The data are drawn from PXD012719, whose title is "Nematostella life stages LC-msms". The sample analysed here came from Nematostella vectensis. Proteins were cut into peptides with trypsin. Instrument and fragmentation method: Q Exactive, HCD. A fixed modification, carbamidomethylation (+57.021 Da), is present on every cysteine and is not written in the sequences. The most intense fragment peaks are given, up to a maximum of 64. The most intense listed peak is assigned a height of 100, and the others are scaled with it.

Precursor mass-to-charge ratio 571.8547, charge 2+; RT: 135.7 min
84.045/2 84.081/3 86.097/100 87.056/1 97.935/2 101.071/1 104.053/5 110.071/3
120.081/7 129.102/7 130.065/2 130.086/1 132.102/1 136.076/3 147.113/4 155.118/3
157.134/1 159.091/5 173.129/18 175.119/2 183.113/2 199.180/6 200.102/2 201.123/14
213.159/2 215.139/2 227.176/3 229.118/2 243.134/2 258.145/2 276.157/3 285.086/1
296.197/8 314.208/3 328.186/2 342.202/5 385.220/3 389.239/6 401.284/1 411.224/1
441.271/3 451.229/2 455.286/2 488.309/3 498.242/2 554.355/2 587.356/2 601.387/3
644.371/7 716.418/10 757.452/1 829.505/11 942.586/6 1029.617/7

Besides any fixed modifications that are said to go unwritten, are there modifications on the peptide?
No, none.

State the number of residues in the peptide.
10 residues in total.

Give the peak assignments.
86.10: Imm-L/I; 173.13: a2; 201.12: b2; 829.51: y7; 716.42: y6; 296.20: b3-H2O; 129.10: y1-H2O; 1029.62: y9; 389.24: y3; 199.18: int(LL-CO); 942.59: y8; 342.20: int(LLD); 147.11: y1; 276.16: y2; 601.39: y5; 488.31: y4; 314.21: b3; 84.08: Imm-K-NH3; 441.27: int(LDLV); 227.18: int(LL); 229.12: int(LD); 328.19: int(DLV); 183.11: b2-H2O; 84.05: Imm-E-H2O; 243.13: int(LE); 258.15: y2-H2O; 215.14: int(LE-CO); 213.16: int(LV); 455.29: int(LLDL); 130.09: y1-NH3

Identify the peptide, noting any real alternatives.
#1 LSLLDLVLEK, confident

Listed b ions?
b2 and b3.

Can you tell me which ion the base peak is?
The peak at m/z 86.097 is the ion Imm-L/I, which here means the immonium ion of leucine or isoleucine.